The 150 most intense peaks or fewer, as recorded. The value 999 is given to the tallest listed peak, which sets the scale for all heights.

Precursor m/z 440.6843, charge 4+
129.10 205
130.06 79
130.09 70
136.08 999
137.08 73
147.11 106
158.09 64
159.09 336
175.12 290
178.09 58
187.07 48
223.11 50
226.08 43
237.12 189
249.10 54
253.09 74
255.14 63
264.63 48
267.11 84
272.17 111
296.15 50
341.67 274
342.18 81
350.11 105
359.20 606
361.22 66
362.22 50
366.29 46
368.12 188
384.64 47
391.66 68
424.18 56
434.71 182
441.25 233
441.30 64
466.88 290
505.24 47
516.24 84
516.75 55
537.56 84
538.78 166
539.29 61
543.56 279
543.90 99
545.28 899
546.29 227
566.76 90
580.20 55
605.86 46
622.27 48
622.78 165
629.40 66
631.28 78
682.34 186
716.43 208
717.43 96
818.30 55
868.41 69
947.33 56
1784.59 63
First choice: MDDHETYGEHWSPR, 99%
Monoisotopic mass: 1758.7056 Da
Precursor error: +1.4 ppm
Share of listed intensity explained: 68%
Bond coverage: 11 of 13
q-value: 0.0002
Order not shown by the fragments: G8-E9
Fragment annotation:
y1	175.12
y2	272.17
y3	359.20
y4	545.28
y5	682.34
y5 2+	341.67
y7	868.41
y7 2+	434.71
y8 2+	516.24
y9 2+	566.76
y10 2+	631.28
y11 3+	466.88
y13 3+	543.56
y1-NH3	158.09
y2-NH3	255.14
y4-NH3 2+	264.63
y10-H2O 2+	622.27
GE internal	187.07
HE-H2O internal	249.10
DH internal	253.09
HE internal	267.11
DDH internal	368.12
imm(Y)	136.08
imm(W)	159.09
imm(Y) 13C	137.08
y5 2+ 13C	342.18
y8 2+ 13C	516.75
y13 3+ 13C	543.90
y4 13C	546.29

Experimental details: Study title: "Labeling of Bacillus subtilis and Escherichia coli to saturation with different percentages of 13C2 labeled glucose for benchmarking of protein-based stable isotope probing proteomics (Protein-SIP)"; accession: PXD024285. Organisms in this study: Escherichia coli and Bacillus subtilis subsp. subtilis 6051-HGW. Recorded for this sample: strain: K12; material: cells; medium: M9 minimal medium with glucose; treatment: glucose-2-13C labeling; dose: 0% 13C2 glucose (natural abundance). The peptides come from proteins digested with trypsin. The peptide ions were fragmented by HCD; the mass spectrometer was Q Exactive Plus.